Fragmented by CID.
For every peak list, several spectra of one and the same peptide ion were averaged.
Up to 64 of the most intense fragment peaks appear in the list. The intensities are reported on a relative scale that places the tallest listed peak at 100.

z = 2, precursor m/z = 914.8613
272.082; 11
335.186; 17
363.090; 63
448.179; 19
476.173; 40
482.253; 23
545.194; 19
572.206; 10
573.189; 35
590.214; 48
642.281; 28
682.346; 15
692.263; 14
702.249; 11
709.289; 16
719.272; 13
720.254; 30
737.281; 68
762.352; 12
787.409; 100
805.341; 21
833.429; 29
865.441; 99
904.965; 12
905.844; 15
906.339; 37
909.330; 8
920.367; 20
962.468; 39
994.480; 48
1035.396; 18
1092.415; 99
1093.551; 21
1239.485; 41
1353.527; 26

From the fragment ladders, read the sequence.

Given a precursor m/z of 914.8613 and a charge of 2+, the neutral mass equals 1827.708 Da.

Reading from the C-terminal end, the y series starts at water plus a proton (19.018):
y? 335.186: +316.168 = a gap, not read here
y? 482.253: +147.067 = F
y? 642.281: +160.028 = a gap that may be C + G (this step gives no order)
y? 805.341: +163.060 = Y
y? 920.367: +115.026 = D
y? 1035.396: +115.029 = D
y? 1092.415: +57.019 = G
y? 1239.485: +147.070 = F
y? 1353.527: +114.042 = N
End of the y ladder to MH+: 475.19 = a gap, not read here

b series | from N-terminus | start H+ (1.007):
b? 363.090: +362.083 = a gap, not read here
b? 476.173: +113.083 = L/I
b? 590.214: +114.041 = N
b? 737.281: +147.067 = F
b? 909.330: +172.049 = a gap that may be D + G (this step gives no order)

Together the steps give [362.083]LNFGDDY[160.028]F[316.168], with each open stretch written as its mass. I and L are not distinguished.

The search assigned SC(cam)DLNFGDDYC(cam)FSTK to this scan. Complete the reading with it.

Gap 362.083 -> SC(cam)D (362.090)
Gap 160.028 -> C(cam) (160.031)
Gap 316.168 -> STK (316.175)
Calculated mass 1827.708 Da; observed 1827.708 Da.

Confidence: 99%
Peak labels: y3 = 335.186; b3 = 363.090; a4 = 448.179; b4 = 476.173; y4 = 482.253; b5-H2O = 572.206; b5-NH3 = 573.189; b5 = 590.214; y5 = 642.281; a6 = 709.289; b6-H2O = 719.272; b6-NH3 = 720.254; b6 = 737.281; y6 = 805.341; precursor-H2O++ = 905.844; precursor-NH3++ = 906.339; b8 = 909.330; y7 = 920.367; y8 = 1035.396; y9 = 1092.415; y10 = 1239.485; y11 = 1353.527